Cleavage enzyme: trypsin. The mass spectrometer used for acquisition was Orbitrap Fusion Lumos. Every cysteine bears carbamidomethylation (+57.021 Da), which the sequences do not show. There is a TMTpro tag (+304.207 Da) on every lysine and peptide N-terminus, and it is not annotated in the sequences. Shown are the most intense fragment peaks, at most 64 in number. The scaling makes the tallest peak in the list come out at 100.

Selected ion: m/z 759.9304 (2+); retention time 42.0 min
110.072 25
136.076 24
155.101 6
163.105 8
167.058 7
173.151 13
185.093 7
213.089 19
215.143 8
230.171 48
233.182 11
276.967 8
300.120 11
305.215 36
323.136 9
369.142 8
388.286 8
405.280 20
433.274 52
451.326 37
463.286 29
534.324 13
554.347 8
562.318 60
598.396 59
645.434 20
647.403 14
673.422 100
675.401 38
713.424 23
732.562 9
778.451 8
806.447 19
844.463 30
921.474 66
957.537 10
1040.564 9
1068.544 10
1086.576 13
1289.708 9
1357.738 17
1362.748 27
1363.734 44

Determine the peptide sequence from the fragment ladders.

The precursor's neutral mass is 1517.846 Da, given m/z 759.9304 and charge 2+.

y ions, from the C-terminus, starting at water plus a proton (19.018):
y1 451.326: +432.308 = K(+304.21)
y2 598.396: +147.070 = F
y3 713.424: +115.028 = D
y4 844.463: +131.039 = M
y5 957.537: +113.074 = L/I
y6 1086.576: +129.039 = E
Difference between MH+ and the last y ion: 432.28 = Q with the terminal +304.21

Start at 1.007 (a proton) and follow the b series from the N-terminus:
b1 433.274: +432.267 = Q with the terminal +304.21
b2 562.318: +129.044 = E
b3 675.401: +113.083 = L/I
b4 806.447: +131.046 = M
b5 921.474: +115.027 = D
b6 1068.544: +147.070 = F
End of the b ladder to MH+ - H2O: 432.30 = K(+304.21)

It matches QELMDFK, which is 1517.841 Da by calculation. These steps cannot tell L from I.

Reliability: 0.99
Fragment matches: {"b5+": 921.47, "b2+": 562.32, "y2+": 598.40, "b1+": 433.27, "b3+": 675.40, "y1+": 451.33, "whole tag": 305.22, "y4+": 844.46, "y3+": 713.42, "a1+": 405.28, "b4+": 806.45, "a3+": 647.40, "y6+": 1086.58, "a2+": 534.32, "y5+": 957.54, "b6+": 1068.54, "a4+": 778.45}